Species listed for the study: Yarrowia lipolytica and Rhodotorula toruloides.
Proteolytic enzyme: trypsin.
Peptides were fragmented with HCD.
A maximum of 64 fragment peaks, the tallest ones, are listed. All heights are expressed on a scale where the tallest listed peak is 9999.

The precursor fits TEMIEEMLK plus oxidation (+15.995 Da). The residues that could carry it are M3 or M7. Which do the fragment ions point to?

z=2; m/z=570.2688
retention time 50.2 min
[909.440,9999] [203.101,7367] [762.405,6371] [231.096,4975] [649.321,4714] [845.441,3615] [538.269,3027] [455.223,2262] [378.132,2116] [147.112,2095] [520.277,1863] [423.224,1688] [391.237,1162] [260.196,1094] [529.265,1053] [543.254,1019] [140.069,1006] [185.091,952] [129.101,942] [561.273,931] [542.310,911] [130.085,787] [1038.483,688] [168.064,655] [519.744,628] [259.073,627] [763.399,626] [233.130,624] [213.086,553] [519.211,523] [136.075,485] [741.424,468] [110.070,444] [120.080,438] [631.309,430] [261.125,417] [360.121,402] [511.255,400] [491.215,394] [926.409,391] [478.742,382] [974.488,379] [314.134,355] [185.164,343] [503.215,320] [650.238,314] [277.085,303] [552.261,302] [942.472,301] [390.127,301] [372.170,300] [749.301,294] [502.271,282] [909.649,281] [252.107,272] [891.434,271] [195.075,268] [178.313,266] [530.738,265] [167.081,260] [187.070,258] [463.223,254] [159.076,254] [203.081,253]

M3 carries the modification: TEM(ox)IEEMLK. b3 at 378.132, y5 at 649.321 and y6 at 762.405 can be matched with the modification on M3, but not with it on M7.

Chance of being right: 0.99
Interpreted peaks: y1-H2O (129.101), y1-NH3 (130.085), y1 (147.112), a2 (203.101), b2-H2O (213.086), b2 (231.096), int(M(ox)I-CO) (233.130), int(EM(ox)-H2O) (259.073), y2 (260.196), int(M(ox)I) (261.125), int(EM(ox)) (277.085), b3-CH4SO (314.134), b3-H2O (360.121), b3 (378.132), y3 (391.237), y7-CH4SO++ (423.224), y7++ (455.223), a4 (463.223), b4 (491.215), y4-H2O (502.271), int(IEEM) (503.215), int(EM(ox)IE) (519.211), y8++ (519.744), y4 (520.277), precursor-CH4SO++ (538.269), y5-H2O (631.309), y5 (649.321), b6 (749.301), y6 (762.405), y7-CH4SO (845.441), y7-H2O (891.434), y7 (909.440), y8-CH4SO (974.488), y8 (1038.483)